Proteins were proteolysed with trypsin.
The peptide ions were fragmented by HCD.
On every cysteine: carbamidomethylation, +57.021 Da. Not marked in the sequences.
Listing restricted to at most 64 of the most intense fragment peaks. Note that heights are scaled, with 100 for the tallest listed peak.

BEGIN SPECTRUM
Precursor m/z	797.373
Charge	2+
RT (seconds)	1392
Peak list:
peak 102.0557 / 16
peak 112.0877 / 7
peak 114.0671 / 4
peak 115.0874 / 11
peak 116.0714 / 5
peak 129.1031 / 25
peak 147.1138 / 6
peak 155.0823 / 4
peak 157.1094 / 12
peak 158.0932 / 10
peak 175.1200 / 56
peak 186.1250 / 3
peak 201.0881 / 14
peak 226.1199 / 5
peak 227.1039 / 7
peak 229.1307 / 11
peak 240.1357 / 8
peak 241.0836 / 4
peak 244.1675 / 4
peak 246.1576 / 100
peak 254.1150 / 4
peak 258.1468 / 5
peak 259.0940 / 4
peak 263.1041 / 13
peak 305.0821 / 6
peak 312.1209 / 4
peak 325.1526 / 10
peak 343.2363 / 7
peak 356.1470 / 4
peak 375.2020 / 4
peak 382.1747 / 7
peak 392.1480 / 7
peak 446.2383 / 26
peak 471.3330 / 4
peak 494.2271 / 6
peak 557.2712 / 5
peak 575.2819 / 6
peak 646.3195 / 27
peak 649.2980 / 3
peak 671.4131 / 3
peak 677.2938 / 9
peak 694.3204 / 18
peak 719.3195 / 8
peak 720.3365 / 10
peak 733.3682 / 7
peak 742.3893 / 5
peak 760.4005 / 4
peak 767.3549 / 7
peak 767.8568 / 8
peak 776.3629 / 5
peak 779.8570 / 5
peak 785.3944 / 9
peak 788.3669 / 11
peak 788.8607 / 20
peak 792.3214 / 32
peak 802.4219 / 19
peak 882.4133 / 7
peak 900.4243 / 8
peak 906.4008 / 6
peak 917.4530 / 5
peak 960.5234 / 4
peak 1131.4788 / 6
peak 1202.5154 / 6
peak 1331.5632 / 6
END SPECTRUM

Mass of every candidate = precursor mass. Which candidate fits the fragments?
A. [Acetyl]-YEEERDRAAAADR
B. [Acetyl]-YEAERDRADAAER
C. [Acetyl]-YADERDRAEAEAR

C; [Acetyl]-YADERDRAEAEAR.

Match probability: 99%
Explained peaks: 246.1576 y2 | 175.1200 y1 | 792.3214 b6 | 646.3195 y6 | 446.2383 y4 | 788.8607 precursor-17(2+) | 802.4219 y7 | 102.0557 immonium E | 201.0881 AE internal | 157.1094 y1-18 | 229.1307 y2-17 | 788.3669 precursor-18(2+) | 158.0932 y1-17 | 785.3944 y7-17 | 677.2938 b5 | 900.4243 y8-17 | 392.1480 b3 | 112.0877 immonium R-17 | 1131.4788 b9-17 | 1331.5632 b11-17 | 1202.5154 b10-17 | 575.2819 y5 | 557.2712 y5-18 | 917.4530 y8 | 375.2020 y3 | 649.2980 a5